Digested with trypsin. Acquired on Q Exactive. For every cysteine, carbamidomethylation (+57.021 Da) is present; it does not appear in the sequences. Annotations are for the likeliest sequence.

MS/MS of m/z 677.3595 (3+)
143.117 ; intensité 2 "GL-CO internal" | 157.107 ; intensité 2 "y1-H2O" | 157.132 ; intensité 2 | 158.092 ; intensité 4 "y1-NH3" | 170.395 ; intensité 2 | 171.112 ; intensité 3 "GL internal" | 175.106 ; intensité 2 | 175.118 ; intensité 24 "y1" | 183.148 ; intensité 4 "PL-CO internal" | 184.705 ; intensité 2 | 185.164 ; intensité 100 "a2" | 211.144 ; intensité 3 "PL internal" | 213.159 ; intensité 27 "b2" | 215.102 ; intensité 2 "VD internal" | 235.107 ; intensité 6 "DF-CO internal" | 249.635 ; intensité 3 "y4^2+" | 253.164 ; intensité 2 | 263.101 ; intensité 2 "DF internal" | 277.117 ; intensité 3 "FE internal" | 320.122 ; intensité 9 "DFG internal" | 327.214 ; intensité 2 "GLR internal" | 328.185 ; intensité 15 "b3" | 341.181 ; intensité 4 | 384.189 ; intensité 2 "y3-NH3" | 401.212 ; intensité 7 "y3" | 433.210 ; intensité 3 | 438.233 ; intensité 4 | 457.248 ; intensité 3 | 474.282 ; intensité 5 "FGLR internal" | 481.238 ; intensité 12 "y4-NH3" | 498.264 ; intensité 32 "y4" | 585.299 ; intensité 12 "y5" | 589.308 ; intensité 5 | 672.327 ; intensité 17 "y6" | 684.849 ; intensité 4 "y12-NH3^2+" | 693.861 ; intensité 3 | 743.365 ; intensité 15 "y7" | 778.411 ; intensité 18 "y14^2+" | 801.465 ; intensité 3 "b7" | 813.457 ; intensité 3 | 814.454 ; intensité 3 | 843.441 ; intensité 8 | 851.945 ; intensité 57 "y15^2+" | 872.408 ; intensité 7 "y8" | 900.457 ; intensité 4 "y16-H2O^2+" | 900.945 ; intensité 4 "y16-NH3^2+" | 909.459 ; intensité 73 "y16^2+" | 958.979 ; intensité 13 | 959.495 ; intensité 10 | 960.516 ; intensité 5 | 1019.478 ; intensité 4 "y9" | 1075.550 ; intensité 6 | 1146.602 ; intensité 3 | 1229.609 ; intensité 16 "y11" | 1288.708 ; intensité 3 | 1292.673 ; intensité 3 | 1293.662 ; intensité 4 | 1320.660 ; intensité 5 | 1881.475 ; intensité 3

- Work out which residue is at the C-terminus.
  R (arginine).

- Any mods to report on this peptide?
  Modifications to report: none.

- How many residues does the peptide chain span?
  18 residues.

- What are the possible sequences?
  #1 LVDFGLRPLFEASSPPER (prob. 0.99)

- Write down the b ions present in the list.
  b2, b3 and b7.

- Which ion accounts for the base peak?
  m/z 185.164 is identified as a2, representing the first 2 residues (LV), charge 1+, minus CO.

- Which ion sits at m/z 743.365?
  m/z 743.365 is y7: the last 7 residues (ASSPPER), charge 1+.

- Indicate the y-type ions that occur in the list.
  y1, y3, y4, y5, y6, y7, y8, y9, y11, y14, y15 and y16.